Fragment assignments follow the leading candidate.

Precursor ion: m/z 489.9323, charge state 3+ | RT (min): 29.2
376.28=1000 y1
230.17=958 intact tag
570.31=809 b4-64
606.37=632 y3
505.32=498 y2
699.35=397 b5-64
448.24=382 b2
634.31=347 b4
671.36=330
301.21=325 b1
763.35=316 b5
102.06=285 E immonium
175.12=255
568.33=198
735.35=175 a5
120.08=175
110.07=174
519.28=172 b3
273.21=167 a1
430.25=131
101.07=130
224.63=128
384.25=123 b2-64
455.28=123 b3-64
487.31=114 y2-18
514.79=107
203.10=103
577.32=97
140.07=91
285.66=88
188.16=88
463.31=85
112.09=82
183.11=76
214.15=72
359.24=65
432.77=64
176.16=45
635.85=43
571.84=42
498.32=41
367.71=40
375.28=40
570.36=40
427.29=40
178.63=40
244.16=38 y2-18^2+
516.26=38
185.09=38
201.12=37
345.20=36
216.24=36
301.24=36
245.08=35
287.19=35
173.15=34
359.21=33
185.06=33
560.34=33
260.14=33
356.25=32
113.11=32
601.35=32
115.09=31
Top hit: (tmt)-AM(ox)ADEVTEK(tmt), firm
Elemental formula: C56[13C]8H108N12[15N]2O22S
Share of listed intensity explained: 66%
From protein: Caveolin-1 (Cav1, P49817)
Stretches of unproven order: none

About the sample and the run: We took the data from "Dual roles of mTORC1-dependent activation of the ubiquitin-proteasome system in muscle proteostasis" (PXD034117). This sample is of Mus musculus origin. Conditions of this sample: material: skeletal muscle. The digestion used trypsin. Instrument: Q Exactive HF.